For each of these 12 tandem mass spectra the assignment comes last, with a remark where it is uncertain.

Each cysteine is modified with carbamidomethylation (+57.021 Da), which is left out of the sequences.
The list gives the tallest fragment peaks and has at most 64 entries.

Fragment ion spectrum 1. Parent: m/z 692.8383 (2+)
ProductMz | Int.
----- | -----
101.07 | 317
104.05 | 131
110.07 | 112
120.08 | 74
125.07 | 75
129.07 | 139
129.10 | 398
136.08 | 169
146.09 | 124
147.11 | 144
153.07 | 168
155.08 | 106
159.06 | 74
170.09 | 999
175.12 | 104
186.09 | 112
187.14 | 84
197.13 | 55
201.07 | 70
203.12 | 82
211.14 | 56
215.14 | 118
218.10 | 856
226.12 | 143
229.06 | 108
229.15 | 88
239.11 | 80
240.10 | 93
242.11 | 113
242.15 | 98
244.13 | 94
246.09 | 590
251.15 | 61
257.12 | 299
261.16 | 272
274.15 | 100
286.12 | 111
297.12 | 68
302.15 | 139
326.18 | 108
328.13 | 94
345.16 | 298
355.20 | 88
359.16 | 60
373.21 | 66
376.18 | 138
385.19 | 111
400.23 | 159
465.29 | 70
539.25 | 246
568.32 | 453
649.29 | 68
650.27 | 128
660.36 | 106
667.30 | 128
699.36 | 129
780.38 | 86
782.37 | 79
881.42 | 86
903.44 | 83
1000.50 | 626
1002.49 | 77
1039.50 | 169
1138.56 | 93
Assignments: y1 +K (147.11), y2 +N (261.16), y3 +D (376.18), y4 +Y (539.25), y5 +Q (667.30), y6 +L (780.38), y7 +T (881.42), y9 +GT (1039.50), y10 +V (1138.56), b2 +NM (246.09), b3 +V (345.16), y1-H2O (129.10), y2-NH3 (244.13), y3-NH3 (359.16), y5-H2O (649.29), y5-NH3 (650.27), b2-NH3 (229.06), b3-NH3 (328.13), a2 (218.10), int. GTTL (373.21), imm Q (101.07), imm M (104.05), imm Y (136.08)
Plausible peptides:
  NMVGTTLQYDNK picked at isotope +1 - 90%
Theoretical neutral mass: 1382.6500 Da; Bonds covered: 9 of 11

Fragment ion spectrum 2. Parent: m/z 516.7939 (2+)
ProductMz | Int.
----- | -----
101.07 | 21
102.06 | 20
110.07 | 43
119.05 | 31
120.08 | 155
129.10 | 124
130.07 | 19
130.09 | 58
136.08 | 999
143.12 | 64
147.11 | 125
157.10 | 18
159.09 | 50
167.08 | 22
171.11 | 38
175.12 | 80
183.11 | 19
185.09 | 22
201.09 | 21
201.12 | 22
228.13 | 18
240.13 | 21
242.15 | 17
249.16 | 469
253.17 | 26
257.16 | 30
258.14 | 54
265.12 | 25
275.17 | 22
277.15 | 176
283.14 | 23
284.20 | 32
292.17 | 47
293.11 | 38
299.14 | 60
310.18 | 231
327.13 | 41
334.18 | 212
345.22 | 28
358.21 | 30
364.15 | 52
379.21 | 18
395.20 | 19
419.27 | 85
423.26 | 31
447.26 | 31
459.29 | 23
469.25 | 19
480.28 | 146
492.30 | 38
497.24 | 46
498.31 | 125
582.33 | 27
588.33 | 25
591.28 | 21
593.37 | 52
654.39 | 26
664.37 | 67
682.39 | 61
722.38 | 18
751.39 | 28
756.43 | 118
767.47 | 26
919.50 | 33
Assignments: y1 +K (147.11), y2 +Y (310.18), y3 +I (423.26), y4 +G (480.28), y5 +I (593.37), y6 +Y (756.43), y7 +Y (919.50), b2 +LY (277.15), y1-H2O (129.10), y1-NH3 (130.09), y2-H2O (292.17), a2 (249.16), int. IG-CO (143.12), int. IG (171.11), int. IGI (284.20), int. YY-CO (299.14), int. YY (327.13), int. YIG (334.18), int. YIGI (447.26), int. YYIG (497.24), imm Y (136.08)
Plausible peptides:
  LYYIGIYK - 99%
Theoretical neutral mass: 1031.5692 Da; Bonds covered: 7 of 7; Protein: Synaptobrevin homolog YKT6 (NCU08973, Q7S2Z6); Position in protein: 3-10

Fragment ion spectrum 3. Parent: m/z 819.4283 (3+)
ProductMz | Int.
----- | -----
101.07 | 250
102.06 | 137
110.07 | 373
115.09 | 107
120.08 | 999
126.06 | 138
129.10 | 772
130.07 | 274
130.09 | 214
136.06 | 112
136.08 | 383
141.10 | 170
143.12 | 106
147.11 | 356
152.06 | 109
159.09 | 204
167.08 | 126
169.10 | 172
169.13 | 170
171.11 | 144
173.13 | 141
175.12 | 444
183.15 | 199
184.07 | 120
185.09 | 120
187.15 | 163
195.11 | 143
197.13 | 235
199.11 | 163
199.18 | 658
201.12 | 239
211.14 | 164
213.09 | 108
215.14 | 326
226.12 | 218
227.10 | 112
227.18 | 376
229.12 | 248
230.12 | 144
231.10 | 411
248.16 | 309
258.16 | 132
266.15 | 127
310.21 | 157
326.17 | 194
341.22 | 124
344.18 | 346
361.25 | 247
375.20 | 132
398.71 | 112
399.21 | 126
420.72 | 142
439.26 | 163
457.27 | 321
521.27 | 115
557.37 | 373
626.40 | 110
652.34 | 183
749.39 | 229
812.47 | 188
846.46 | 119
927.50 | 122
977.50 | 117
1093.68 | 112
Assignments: y1 +K (147.11), y2 +T (248.16), y3 +L (361.25), y5 +PV (557.37), b2 +II (227.18), b4 +TE (457.27), y1-H2O (129.10), y1-NH3 (130.09), y6-H3PO4 (626.40), y7-H3PO4 (812.47), y8-H3PO4 (927.50), y15-H3PO4²⁺ (846.46), b3-H2O (310.21), b4-H2O (439.26), a2 (199.18), int. ITE-H2O (326.17), int. ITE (344.18), int. PPPTQ (521.27), int. PPTQLD (652.34), imm Q (101.07), imm E (102.06), imm W (159.09)
Plausible peptides:
  IITELPPPTQLDLDWS[Phospho]PVLTK - 99%
Theoretical neutral mass: 2455.2651 Da; Bonds covered: 6 of 20; Protein: non-specific serine/threonine protein kinase (stk-23, Q1K4T2); Position in protein: 650-670

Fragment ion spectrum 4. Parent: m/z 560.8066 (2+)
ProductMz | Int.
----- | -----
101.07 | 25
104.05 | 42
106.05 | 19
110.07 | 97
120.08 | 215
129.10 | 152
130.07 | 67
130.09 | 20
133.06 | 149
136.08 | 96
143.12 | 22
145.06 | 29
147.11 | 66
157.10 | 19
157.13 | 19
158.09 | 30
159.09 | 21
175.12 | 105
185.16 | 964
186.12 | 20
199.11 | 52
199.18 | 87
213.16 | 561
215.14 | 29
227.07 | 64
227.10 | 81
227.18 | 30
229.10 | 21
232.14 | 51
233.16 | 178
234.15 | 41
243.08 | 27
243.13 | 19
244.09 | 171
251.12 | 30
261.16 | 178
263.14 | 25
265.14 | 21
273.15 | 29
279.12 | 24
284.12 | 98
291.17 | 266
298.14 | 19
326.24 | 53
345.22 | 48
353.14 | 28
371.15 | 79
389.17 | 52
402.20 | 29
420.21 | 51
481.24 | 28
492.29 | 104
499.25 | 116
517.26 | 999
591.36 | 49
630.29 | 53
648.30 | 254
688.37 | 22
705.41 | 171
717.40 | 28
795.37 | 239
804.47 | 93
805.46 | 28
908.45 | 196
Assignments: y1 +K (147.11), y2 +S (234.15), y3 +G (291.17), y4 +E (420.21), y5 +P (517.26), y6 +M (648.30), y7 +F (795.37), y8 +I (908.45), b2 +VI (213.16), b3 +I (326.24), y1-H2O (129.10), y1-NH3 (130.09), y3-H2O (273.15), y4-H2O (402.20), y5-H2O (499.25), y6-H2O (630.29), a2 (185.16), int. GS (145.06), int. PE-CO (199.11), int. II-CO (199.18), int. PE (227.10), int. II (227.18), int. MP (229.10), int. IF-CO (233.16), int. FM-CO (251.12), int. IF (261.16), int. FM (279.12), int. PEG (284.12), int. PEGS (371.15), imm M (104.05), imm F (120.08)
Plausible peptides:
  VIIFMPEGSK - 99%
Theoretical neutral mass: 1119.5998 Da; Bonds covered: 8 of 9; Protein: CTP synthase (pyr-7, Q7RZV2); Position in protein: 435-444

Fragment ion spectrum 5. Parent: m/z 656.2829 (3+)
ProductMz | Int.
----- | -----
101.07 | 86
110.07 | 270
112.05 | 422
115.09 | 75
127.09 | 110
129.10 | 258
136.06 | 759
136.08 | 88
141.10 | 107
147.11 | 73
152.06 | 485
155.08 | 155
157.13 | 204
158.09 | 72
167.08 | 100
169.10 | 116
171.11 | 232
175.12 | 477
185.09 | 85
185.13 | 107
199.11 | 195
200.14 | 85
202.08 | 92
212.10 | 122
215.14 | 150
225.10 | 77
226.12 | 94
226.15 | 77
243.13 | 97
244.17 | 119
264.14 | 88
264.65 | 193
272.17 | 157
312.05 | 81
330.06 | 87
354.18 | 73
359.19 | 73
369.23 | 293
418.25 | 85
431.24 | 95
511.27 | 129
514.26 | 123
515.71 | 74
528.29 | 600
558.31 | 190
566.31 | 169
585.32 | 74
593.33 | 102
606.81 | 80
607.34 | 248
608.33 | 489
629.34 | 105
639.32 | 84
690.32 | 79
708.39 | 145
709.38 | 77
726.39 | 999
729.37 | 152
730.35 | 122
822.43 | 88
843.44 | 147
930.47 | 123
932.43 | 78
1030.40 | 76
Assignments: y1 +R (175.12), y4 +GAQ (431.24), y5 +P (528.29), y5²⁺ (264.65), y6 +T (629.34), y7 +P (726.39), b2 +IE (243.13), y1-NH3 (158.09), y5-NH3 (511.27), y7-H2O (708.39), b9-H3PO4 (1030.40), b9-H3PO4²⁺ (515.71), a2 (215.14), int. PGA (226.12), int. PGAQ (354.18), imm Q (101.07), imm H (110.07)
Plausible peptides:
  IES[Phospho]THS[Phospho]AQNLPTPGAQR - 50%
  IEST[Phospho]HS[Phospho]AQNLPTPGAQR - 20%
  IES[Phospho]T[Phospho]HSAQNLPTPGAQR - 15%
Protein: Phospholipid-transporting ATPase (NCU07443, Q7SF11); Position in protein: 1504-1520

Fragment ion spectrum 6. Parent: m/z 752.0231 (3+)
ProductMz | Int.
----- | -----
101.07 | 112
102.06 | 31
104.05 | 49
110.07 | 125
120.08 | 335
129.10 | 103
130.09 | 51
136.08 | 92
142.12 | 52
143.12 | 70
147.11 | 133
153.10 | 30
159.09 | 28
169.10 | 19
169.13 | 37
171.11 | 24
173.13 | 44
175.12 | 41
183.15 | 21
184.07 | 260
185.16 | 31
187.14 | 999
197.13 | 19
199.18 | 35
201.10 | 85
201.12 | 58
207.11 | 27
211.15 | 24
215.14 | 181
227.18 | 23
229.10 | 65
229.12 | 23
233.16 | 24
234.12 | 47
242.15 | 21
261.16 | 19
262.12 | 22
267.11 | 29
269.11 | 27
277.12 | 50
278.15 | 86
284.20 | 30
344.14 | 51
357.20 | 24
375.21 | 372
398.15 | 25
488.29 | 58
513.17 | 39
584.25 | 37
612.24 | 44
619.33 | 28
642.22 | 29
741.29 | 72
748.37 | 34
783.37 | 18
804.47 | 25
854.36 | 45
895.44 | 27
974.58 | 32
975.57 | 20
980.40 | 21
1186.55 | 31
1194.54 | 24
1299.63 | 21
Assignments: y1 +K (147.11), y2 +M (278.15), y3 +P (375.21), y4 +L (488.29), y5 +M (619.33), y6 +E (748.37), y7 +F (895.44), y10 +GSF (1186.55), y11 +L (1299.63), y13²⁺ +HE (783.37), b2 +TI (215.14), y1-H2O (129.10), y1-NH3 (130.09), y3-H2O (357.20), b2-H2O (197.13), b11-H2O (1194.54), a2 (187.14), int. LG-CO (143.12), int. LG (171.11), int. LP-CO (183.15), int. PM-CO (201.10), int. VE-CO (201.12), int. LP (211.15), int. PM (229.10), int. VE (229.12), int. HE (267.11), int. MH (269.11), int. FE (277.12), int. VED (344.14), int. MHE (398.15), int. EDMH (513.17), imm E (102.06), imm M (104.05), imm H (110.07), imm F (120.08)
Plausible peptides:
  TIVEDMHELGSFFEMLPMK - 99%
Theoretical neutral mass: 2253.0520 Da; Bonds covered: 11 of 18; Protein: TRAX (trax, Q7S4Z1); Position in protein: 284-302

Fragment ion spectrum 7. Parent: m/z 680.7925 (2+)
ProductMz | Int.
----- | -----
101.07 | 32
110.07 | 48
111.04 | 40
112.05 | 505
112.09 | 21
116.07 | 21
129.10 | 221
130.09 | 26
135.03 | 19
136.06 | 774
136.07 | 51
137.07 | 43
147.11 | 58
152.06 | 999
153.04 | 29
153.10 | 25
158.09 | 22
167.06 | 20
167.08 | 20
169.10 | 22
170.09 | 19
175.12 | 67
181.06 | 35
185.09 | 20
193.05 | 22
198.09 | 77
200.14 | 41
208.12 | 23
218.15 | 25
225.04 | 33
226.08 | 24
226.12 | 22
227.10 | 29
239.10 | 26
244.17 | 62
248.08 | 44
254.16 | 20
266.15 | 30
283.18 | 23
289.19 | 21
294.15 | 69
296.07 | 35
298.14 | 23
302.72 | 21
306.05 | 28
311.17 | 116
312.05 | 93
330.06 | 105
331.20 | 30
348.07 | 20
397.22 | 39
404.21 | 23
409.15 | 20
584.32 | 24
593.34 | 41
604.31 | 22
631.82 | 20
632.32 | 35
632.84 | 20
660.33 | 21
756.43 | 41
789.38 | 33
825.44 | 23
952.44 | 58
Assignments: y1 +K (147.11), y2 +A (218.15), y3 +A (289.19), y4 +D (404.21), y6 +QQ (660.33), y7 +E (789.38), y8 +Y (952.44), b2 +S[Phospho]Q (296.07), b3 +L (409.15), y1-H2O (129.10), y1-NH3 (130.09), y2-H2O (200.14), b2-H3PO4 (198.09), b3-H3PO4 (311.17), imm Q (101.07), imm Y (136.07)
Plausible peptides:
  S[Phospho]QLYEQQDAAK - 90%
Theoretical neutral mass: 1359.5708 Da; Bonds covered: 8 of 10; Protein: Uncharacterized protein (NCU06737, Q1K8U6); Position in protein: 377-387

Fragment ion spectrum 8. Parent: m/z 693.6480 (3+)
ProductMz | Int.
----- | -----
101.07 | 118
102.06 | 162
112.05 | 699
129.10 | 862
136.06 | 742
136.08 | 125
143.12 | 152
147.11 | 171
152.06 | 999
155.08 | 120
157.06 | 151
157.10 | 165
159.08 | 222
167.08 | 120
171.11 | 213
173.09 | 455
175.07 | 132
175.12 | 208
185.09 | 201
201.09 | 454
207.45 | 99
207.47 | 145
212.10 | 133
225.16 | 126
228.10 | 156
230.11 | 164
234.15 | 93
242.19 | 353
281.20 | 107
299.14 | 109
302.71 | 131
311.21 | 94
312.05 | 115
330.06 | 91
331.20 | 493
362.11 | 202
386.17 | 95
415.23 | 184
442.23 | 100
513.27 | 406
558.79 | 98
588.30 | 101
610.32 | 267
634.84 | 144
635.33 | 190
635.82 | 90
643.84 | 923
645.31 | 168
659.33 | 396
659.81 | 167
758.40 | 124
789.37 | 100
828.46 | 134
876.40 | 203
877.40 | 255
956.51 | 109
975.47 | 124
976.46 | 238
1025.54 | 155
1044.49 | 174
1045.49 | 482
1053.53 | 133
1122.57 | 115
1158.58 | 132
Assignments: y1 +K (147.11), y2 +S (234.15), y3 +P (331.20), y5 +QE (588.30), y7 +VA (758.40), y9 +PT (956.51), b2 +AE (201.09), y1-H2O (129.10), y3-H2O²⁺ (157.10), y4-H2O (442.23), y10-H3PO4²⁺ (513.27), y12-H3PO4²⁺ (610.32), a2 (173.09), int. ASA-H2O (212.10), int. ASA (230.11), int. PPS[Phospho] (362.11), imm Q (101.07), imm E (102.06)
Plausible peptides:
  AESSASAASPPS[Phospho]PTVAQEPSK - 90%
Theoretical neutral mass: 2077.9205 Da; Bonds covered: 7 of 20; Protein: Vacuolar membrane protease (9G6.250, Q1K7M0); Position in protein: 617-637

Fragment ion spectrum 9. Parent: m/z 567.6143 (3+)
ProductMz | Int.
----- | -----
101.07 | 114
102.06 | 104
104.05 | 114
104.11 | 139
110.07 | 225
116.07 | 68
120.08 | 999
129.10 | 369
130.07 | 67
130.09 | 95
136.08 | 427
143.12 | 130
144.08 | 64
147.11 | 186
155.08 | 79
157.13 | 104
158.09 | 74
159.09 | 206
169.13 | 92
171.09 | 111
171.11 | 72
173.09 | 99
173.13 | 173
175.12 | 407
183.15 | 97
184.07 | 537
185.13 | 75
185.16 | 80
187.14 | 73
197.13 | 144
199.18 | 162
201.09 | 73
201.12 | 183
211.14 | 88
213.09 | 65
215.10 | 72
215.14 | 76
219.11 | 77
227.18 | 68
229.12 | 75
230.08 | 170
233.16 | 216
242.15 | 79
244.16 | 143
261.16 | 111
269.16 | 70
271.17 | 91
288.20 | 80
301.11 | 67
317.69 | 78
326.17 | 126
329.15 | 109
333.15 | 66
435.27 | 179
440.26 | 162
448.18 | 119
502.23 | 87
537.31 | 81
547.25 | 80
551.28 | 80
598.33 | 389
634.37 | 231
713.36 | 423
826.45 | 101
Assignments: y1 +R (175.12), y2 +L (288.20), y3 +F (435.27), y4 +Y (598.33), y5 +D (713.36), y6 +L (826.45), b2 +FA (219.11), b3 +N (333.15), b4 +D (448.18), b5 +V (547.25), y1-NH3 (158.09), y2-NH3 (271.17), int. AND (301.11), int. NDV (329.15), imm F (120.08), imm Y (136.08)
Plausible peptides:
  FANDVVNDLDYFLR - 99%
Theoretical neutral mass: 1699.8206 Da; Bonds covered: 10 of 13; Protein: Nucleoporin NUP188 (NCU00199, Q7RXM6); Position in protein: 1275-1288

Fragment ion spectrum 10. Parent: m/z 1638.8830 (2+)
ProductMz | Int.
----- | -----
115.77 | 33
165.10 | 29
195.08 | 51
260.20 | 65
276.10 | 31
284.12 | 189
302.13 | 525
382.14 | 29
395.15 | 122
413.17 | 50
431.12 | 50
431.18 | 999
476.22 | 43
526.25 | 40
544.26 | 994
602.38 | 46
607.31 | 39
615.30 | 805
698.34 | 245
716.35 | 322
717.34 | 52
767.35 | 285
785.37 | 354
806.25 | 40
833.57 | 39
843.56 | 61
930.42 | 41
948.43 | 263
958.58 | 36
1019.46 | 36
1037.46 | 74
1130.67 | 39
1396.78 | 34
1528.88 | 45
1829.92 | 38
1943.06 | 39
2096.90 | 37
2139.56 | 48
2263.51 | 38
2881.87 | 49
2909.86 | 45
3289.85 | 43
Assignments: y2 +IK (260.20), y5 +QTI (602.38), y7 +KI (843.56), y8 +D (958.58), y10 +TA (1130.67), y14 (1528.88), y18 (1943.06), b3 +[Acetyl]-STA (302.13), b4 +E (431.18), b5 +L (544.26), b6 +A (615.30), b7 +T (716.35), b10 +SYA (1037.46), b3-H2O (284.12), b4-H2O (413.17), b5-H2O (526.25), b7-H2O (698.34), b8-H2O (785.37), b9-H2O (948.43), b10-H2O (1019.46)
Plausible peptides:
  [Acetyl]-STAELATSYAALILADDGVEITADKIQTIIK - 90%
Theoretical neutral mass: 3275.7388 Da; Bonds covered: 13 of 30; Protein: Large ribosomal subunit protein P1 (NCU08960, Q7S796); Position in protein: 2-32

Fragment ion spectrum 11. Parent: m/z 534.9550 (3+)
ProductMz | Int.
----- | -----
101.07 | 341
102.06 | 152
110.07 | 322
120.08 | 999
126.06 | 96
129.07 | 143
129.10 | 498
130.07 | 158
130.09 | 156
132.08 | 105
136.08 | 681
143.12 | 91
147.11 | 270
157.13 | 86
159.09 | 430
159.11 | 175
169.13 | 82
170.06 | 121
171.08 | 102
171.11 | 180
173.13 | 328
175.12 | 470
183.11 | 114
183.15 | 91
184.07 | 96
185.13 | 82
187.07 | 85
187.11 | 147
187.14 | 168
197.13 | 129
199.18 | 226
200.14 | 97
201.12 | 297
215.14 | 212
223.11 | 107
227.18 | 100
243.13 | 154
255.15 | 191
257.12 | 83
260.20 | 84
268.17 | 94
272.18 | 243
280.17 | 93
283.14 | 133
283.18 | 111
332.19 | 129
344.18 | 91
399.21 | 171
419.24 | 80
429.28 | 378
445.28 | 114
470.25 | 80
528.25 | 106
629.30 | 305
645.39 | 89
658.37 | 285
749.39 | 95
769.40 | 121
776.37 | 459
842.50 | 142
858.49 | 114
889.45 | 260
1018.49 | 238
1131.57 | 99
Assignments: y1 +R (175.12), y3 +SH (399.21), y4 +E (528.25), y5 +T (629.30), y6 +F (776.37), y7 +I (889.45), y8 +E (1018.49), y9 +L (1131.57), b2 +LS (201.12), b2-H2O (183.11), a2 (173.13), int. TLE (344.18), imm E (102.06), imm H (110.07), imm F (120.08)
Plausible peptides:
  LSVATLEIFTESHR - 99%
Theoretical neutral mass: 1601.8413 Da; Bonds covered: 9 of 13; Protein: Nuclear pore complex protein An-Nup82 (NCU00209, Q7RXL7); Position in protein: 664-677

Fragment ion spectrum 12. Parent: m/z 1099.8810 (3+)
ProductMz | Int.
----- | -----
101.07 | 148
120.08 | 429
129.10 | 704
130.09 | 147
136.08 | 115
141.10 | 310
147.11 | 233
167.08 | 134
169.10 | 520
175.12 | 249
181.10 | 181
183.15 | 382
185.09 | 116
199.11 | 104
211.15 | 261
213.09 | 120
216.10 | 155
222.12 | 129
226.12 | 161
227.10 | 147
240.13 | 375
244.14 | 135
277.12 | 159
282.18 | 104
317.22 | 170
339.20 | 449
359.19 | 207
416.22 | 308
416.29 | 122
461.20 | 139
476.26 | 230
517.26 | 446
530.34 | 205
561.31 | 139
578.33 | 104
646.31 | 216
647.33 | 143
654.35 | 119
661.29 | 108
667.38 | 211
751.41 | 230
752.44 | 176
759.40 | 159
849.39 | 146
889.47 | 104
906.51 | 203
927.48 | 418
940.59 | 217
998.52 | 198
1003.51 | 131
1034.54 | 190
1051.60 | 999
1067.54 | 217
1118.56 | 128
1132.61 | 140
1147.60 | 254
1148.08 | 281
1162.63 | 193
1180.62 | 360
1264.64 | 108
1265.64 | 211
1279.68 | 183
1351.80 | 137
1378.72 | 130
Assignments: y1 +K (147.11), y3 +PD (359.19), y4 +G (416.22), y5 +T (517.26), y6 +E (646.31), y9 +PAL (927.48), y10 +A (998.52), b2 +AP (169.10), b3 +A (240.13), b6 +PLQ (578.33), b9 +TNL (906.51), b11 +PE (1132.61), y1-H2O (129.10), y1-NH3 (130.09), y11-H3PO4 (1067.54), y12-H3PO4 (1180.62), y13-H3PO4 (1279.68), y20-H3PO4²⁺ (1034.54), y22-H3PO4²⁺ (1147.60), b3-H2O (222.12), b6-NH3 (561.31), a2 (141.10), int. PS-H2O (167.08), int. PL-CO (183.15), int. PS (185.09), int. PE-CO (199.11), int. PL (211.15), int. PD (213.09), int. TN (216.10), int. PE (227.10), int. FE (277.12), int. APL (282.18), int. PLQ (339.20), int. EPSF (461.20), int. PSFEAE (661.29), int. PLQTNL (667.38), imm Q (101.07), imm F (120.08)
Plausible peptides:
  APAPLQTNLPEPSFEAEKVLS[Phospho]APALETGPDK - 99%
Theoretical neutral mass: 3296.6218 Da; Bonds covered: 12 of 30; Protein: Uncharacterized protein (NCU07685, Q7S9L7); Position in protein: 338-368

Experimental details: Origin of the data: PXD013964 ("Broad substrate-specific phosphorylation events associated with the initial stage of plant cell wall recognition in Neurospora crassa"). The sample is from Neurospora crassa. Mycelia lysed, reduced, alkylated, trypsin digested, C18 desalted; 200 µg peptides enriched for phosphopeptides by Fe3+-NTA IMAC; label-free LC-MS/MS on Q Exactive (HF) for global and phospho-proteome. Proteins were cut into peptides with trypsin.